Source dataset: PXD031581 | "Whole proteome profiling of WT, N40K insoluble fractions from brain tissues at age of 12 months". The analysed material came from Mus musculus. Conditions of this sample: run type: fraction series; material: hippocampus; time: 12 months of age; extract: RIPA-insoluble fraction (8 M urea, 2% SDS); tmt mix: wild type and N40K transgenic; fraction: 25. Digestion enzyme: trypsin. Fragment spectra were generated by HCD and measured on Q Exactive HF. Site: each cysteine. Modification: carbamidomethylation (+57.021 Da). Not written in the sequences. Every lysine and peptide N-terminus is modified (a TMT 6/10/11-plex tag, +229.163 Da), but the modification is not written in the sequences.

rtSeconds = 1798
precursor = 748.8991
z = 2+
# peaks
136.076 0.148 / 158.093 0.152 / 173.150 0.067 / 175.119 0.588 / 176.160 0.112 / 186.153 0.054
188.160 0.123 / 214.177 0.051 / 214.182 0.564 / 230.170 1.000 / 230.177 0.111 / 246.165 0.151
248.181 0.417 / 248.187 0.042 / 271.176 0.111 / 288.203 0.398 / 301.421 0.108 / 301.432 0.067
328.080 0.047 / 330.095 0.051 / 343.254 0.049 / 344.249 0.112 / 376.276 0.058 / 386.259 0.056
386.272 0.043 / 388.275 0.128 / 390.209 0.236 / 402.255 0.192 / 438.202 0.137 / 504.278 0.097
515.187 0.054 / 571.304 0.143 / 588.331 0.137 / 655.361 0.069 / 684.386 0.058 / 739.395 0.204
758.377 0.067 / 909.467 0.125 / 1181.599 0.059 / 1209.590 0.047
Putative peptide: RSDLYESELR
P(correct): 0.99
Mods: only the fixed ones | Elemental formula: C61[13C]4H106N17[15N]O22 | Matched intensity: 48% | Cleavages seen: 5 of 9 | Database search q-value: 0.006 | From protein: Citron Rho-interacting kinase (Cit, P49025) | Protein's organism: Mus musculus | Precursor neutral mass: 1495.784 Da
Peak labels:
* 136.076 = Y immonium
* 158.093 = y1-NH3
* 175.119 = y1
* 230.170 = cleaved tag
* 271.176 = y2-NH3
* 288.203 = y2
* 386.272 = b1
* 504.278 = y4
* 571.304 = b3-NH3
* 588.331 = b3
* 684.386 = b4-NH3
* 909.467 = y7
* 1181.599 = a8
* 1209.590 = b8